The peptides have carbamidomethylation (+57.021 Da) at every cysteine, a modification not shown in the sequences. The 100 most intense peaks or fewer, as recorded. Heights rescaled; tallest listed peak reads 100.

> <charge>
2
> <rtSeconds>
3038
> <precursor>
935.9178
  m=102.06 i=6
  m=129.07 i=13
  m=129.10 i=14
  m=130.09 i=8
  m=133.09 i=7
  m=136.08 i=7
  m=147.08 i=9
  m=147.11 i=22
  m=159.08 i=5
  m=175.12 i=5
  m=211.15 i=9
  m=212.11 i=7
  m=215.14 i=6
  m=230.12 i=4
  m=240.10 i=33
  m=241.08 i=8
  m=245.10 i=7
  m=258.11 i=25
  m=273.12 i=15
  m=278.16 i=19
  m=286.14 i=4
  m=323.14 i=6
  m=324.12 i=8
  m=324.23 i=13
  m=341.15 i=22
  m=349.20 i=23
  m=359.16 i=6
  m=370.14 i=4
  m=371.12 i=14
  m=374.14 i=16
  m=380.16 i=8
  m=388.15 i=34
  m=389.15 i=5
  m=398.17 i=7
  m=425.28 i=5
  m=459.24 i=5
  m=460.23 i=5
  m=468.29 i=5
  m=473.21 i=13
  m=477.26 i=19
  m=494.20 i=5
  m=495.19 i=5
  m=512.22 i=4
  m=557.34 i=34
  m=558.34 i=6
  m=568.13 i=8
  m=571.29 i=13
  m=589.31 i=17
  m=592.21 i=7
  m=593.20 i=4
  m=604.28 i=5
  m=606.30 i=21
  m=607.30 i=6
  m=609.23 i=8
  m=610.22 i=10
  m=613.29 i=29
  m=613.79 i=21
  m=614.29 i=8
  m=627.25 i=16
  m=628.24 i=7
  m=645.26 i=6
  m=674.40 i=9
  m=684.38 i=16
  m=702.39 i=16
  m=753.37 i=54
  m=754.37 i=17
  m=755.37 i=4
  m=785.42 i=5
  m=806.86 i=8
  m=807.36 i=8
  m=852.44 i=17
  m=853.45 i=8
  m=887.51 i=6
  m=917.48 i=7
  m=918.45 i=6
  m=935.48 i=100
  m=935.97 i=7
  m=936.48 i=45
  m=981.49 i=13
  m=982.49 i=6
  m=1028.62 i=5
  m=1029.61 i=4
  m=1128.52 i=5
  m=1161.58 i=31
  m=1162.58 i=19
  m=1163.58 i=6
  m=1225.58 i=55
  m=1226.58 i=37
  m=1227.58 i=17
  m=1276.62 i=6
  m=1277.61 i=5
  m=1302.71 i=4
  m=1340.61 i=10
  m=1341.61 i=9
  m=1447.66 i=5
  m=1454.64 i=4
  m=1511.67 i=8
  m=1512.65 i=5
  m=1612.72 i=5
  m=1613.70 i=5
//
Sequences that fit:
1) EQTGNDPM(+15.99)EVFEQAMK at M+1 (90%)
Modifications: oxidation on M8; Formula: C77H120N20O30S2; Bonds covered: 14 of 15; Measured neutral mass: 1869.821 Da (M+1 peak)
Peaks accounted for: a1 102.06 | y1-H2O 129.10 | y1-NH3 130.09 | y1 147.11 | internal TG 159.08 | a2 230.12 | b2-H2O 240.10 | b2-NH3 241.08 | internal PM(+15.99) 245.10 | b2 258.11 | internal TGN 273.12 | y2 278.16 | b3-H2O 341.15 | y3 349.20 | b3 359.16 | internal PM(+15.99)E 374.14 | internal TGND 388.15 | internal TGND isotope 389.15 | b4-H2O 398.17 | y4-H2O 459.24 | y4-NH3 460.23 | internal PM(+15.99)EV 473.21 | y4 477.26 | b5-H2O 512.22 | y10-H2O++ 604.28 | y5 606.30 | y5 isotope 607.30 | y10++ 613.29 | y10++ isotope 613.79 | y10++ 2nd isotope 614.29 | b6-H2O 627.25 | b6-NH3 628.24 | b6 645.26 | y6 753.37 | y6 isotope 754.37 | y6 2nd isotope 755.37 | y14++ 806.86 | y14++ isotope 807.36 | y7 852.44 | y7 isotope 853.45 | y8 981.49 | y8 isotope 982.49 | y9 1128.52 | y10-CH4SO 1161.58 | y10-CH4SO isotope 1162.58 | y10-CH4SO 2nd isotope 1163.58 | y10 1225.58 | y10 isotope 1226.58 | y10 2nd isotope 1227.58 | y11 1340.61 | y11 isotope 1341.61 | y12 1454.64 | y13 1511.67 | y14 1612.72

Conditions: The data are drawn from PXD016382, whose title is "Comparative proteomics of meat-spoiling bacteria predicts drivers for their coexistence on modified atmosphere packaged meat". Recorded for this sample: material: bacterial cells; medium: meat simulation medium; time: exponential growth phase. Enzymatic digestion was performed using trypsin. Instrument used: Q Exactive HF-X. Fragmentation used: HCD.